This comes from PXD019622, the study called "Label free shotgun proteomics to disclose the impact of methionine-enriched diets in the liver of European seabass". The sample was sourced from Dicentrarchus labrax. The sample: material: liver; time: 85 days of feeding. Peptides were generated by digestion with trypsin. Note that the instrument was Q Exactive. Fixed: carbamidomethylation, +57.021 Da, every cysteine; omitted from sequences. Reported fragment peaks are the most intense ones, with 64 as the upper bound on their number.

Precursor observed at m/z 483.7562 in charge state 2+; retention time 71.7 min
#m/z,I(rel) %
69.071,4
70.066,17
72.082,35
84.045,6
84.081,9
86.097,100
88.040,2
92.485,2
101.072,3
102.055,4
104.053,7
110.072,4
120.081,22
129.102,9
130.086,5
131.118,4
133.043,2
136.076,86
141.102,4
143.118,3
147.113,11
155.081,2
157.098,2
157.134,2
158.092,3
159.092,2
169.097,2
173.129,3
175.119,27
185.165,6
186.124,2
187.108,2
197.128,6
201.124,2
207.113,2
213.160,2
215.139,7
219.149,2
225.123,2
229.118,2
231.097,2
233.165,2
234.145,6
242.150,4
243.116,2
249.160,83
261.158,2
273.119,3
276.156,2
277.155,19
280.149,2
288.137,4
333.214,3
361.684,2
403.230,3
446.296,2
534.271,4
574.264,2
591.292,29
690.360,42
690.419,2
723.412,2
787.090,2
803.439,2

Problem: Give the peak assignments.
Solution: 175.119: y1 | 403.230: y3 | 534.271: y4 | 591.292: y5 | 690.360: y6 | 803.439: y7 | 277.155: b2 | 158.092: y1-NH3 | 273.119: y2-NH3 | 574.264: y5-NH3 | 249.160: a2 | 129.102: internal-VG-CO | 157.098: internal-VG | 185.165: internal-IV-CO | 201.124: internal-LD-CO | 213.160: internal-IV | 229.118: internal-LD | 288.137: internal-VGM | 72.082: immonium V | 86.097: immonium L/I | 88.040: immonium D | 104.053: immonium M | 136.076: immonium Y

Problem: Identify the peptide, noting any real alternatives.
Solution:
1) YIVGMLDR (0.99)

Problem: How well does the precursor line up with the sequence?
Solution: The theoretical m/z is 483.7575, which gives an error of -2.7 ppm.

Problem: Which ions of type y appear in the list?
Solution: y1, y3, y4, y5, y6 and y7.